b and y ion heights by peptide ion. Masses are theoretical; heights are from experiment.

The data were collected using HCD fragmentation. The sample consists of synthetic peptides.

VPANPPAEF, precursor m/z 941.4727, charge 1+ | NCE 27
382.208 8 b4
463.219 4 y4
479.261 5 b5
560.271 100 y5
647.351 3 b7
674.314 5 y6
776.394 6 b8
842.404 5 y8

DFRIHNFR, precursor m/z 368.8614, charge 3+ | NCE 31
175.119 51 y1
210.106 3 b3^2
263.103 3 b2
287.148 38 y4^2
322.187 46 y2
335.177 8 b5^2
343.690 8 y5^2
419.204 81 b3
421.741 23 y6^2
436.230 100 y3
495.275 17 y7^2
532.288 14 b4
573.289 16 y4
669.347 8 b5
686.373 7 y5

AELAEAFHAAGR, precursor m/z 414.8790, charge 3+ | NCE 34
175.119 74 y1
201.087 100 b2
232.140 10 y2
256.140 52 y5^2
303.178 25 y3
314.171 20 b3
329.675 18 y6^2
365.193 27 y7^2
374.215 79 y4
385.208 6 b4
429.714 25 y8^2
465.233 60 y9^2
511.274 82 y5
521.775 11 y10^2
586.296 14 y11^2
658.342 43 y6
729.379 36 y7
858.422 26 y8
929.459 15 y9

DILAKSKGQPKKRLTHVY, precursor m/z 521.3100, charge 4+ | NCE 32
182.081 25 y1
229.118 24 b2
281.150 13 y2
342.202 6 b3
485.625 1 y12^3
514.635 5 y13^3
557.334 17 y14^3
571.346 11 y9^2
581.013 41 y15^3
601.363 29 b16^3
618.707 100 y16^3
634.386 11 b17^3
635.375 2 y10^2
663.886 8 y11^2
727.933 3 y12^2
771.449 20 y13^2
835.497 5 y14^2
871.015 3 y15^2
1141.684 1 y9

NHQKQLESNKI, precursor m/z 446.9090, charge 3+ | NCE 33
132.102 32 y1
252.109 100 b2
254.635 6 b4^2
260.197 27 y2
318.664 11 b5^2
374.240 8 y3
375.206 9 b6^2
380.168 46 b3
439.728 4 b7^2
461.272 29 y4
480.280 4 y8^2
483.244 7 b8^2
508.263 25 b4
540.265 8 b9^2
590.314 34 y5
604.313 4 b10^2
636.321 13 b5
703.398 24 y6
749.405 5 b6
831.457 5 y7
878.448 5 b7
965.480 5 b8

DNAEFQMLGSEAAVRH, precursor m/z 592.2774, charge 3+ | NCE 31
156.077 73 y1
230.077 96 b2
277.164 2 y5^2
301.114 26 b3
312.178 22 y2
341.685 2 y6^2
385.201 6 y7^2
411.246 15 y3
413.712 15 y8^2
430.157 10 b4
470.254 16 y9^2
482.283 24 y4
535.774 19 y10^2
553.320 33 y5
577.225 3 b5
599.803 15 y11^2
673.338 35 y12^2
682.363 19 y6
705.284 3 b6
737.859 10 y13^2
769.395 23 y7
773.378 14 y14^2
826.417 100 y8
836.324 3 b7
939.501 40 y9
1070.541 27 y10
1198.600 5 y11

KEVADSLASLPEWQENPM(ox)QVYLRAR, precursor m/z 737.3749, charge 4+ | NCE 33
175.119 22 y1
246.156 4 y2
258.145 3 b2
357.213 4 b3
372.200 4 b7^2
407.719 6 b8^2
428.250 6 b4
451.235 6 b9^2
453.269 3 y7^2
575.313 12 y9^2
630.309 33 b6
632.335 17 y10^2
644.984 36 y15^3
678.405 3 y5
682.679 1 y16^3
696.856 26 y11^2
743.393 33 b7
760.886 26 y12^2
814.430 20 b8
840.416 3 y21^3
853.925 48 y13^2
901.463 35 b9
918.446 20 y14^2
966.973 100 y15^2
1014.547 14 b10
1240.642 3 b12

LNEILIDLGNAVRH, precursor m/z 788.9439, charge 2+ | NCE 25
156.077 38 y1
228.134 26 b2
312.178 29 y2
357.177 100 b3
411.246 11 y3
470.261 72 b4
482.283 8 y4
497.775 2 y9^2
554.317 10 y10^2
583.345 47 b5
596.326 13 y5
610.859 15 y11^2
653.348 53 y6
675.380 24 y12^2
696.429 19 b6
711.409 9 b13^2
732.402 15 y13^2
766.432 48 y7
811.456 20 b7
881.459 67 y8
924.540 6 b8
981.562 2 b9
994.543 57 y9
1107.627 54 y10
1166.642 4 b11
1220.711 11 y11
1265.710 4 b12
1349.754 5 y12
1421.811 16 b13

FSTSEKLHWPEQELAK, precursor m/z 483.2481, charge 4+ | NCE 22
235.108 10 b2
331.234 5 y3
407.719 20 y7^2
448.219 10 b11^3
460.277 15 y4
465.738 15 b8^2
500.759 5 y8^2
558.777 10 b9^2
565.962 30 y14^3
588.335 5 y5
594.972 100 y15^3
671.825 10 b11^2
800.376 5 b13^2
814.430 15 y7

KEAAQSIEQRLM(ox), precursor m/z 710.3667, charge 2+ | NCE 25
166.053 28 y1
258.145 24 b2
279.137 12 y2
329.182 36 b3
400.219 28 b4
435.238 24 y3
510.761 8 y8^2
528.278 32 b5
563.297 60 y4
571.302 24 b10^2
615.310 24 b6
627.844 60 b11^2
646.319 12 y11^2
692.340 76 y5
728.394 28 b7
805.424 36 y6
857.436 36 b8
892.456 100 y7
1020.514 68 y8
1091.551 40 y9
1162.589 72 y10
1291.631 32 y11

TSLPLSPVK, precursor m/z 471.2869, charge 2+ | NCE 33
147.113 7 y1
189.087 22 b2
246.181 2 y2
302.171 1 b3
320.705 33 y6^2
343.234 30 y3
377.247 4 y7^2
430.266 19 y4
512.308 1 b5
543.350 8 y5
640.403 100 y6
753.487 15 y7
840.519 5 y8

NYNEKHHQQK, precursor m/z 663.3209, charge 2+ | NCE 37
147.113 47 y1
275.171 18 y2
278.114 77 b2
392.156 20 b3
403.230 28 y3
521.199 15 b4
524.768 15 y8^2
526.239 6 b8^2
540.289 100 y4
606.299 19 y9^2
677.348 67 y5
805.443 34 y6
923.412 16 b7
934.485 24 y7
1048.528 34 y8
1051.470 7 b8